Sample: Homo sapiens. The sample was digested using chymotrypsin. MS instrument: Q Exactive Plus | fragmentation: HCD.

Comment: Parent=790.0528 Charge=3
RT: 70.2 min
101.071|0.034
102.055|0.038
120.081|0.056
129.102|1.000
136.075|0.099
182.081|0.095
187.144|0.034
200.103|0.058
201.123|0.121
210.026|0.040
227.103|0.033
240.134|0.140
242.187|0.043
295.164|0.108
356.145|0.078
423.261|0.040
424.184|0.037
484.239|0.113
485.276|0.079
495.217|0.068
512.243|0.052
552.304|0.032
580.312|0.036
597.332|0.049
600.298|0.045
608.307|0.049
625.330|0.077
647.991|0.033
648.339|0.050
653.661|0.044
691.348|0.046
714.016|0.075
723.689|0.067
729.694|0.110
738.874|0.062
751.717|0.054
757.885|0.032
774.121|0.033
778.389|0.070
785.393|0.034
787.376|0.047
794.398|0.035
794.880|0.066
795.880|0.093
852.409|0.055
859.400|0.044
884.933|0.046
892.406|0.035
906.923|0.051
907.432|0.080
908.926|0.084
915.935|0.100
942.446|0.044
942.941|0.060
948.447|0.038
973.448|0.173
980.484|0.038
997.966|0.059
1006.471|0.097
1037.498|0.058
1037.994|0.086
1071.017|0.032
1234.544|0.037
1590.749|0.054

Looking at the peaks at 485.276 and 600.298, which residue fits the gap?
Spacing 115.022 -> aspartate (D), residue mass 115.027.

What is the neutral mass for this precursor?
It comes to 2367.137 Da, via (m/z − 1.00728) × 3.

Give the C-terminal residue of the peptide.
Y (tyrosine).

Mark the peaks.
973.45 b16(2+) | 201.12 a2 | 484.24 int. PEEK | 295.16 y2 | 136.08 Imm-Y | 1006.47 y16(2+) | 182.08 y1 | 795.88 b13(2+) | 908.93 b15(2+) | 485.28 b4 | 356.15 int. PEE | 714.02 y17(3+) | 778.39 y6 | 794.88 y13-NH3(2+) | 738.87 y12(2+) | 942.94 y15(2+) iso1 | 997.97 y16-NH3(2+) | 1037.50 y8 | 1590.75 b13 | 751.72 y18(3+) | 787.38 b13-NH3(2+) | 884.93 y14(2+) | 600.30 b5 | 942.45 y15(2+) | 423.26 y3 | 102.06 Imm-E | 794.40 y13-H2O(2+) | 892.41 b7 | 101.07 Imm-Q | 552.30 y4

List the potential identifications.
DLKQDYEPVRSQMPEEKLY
How sure: firm, 99%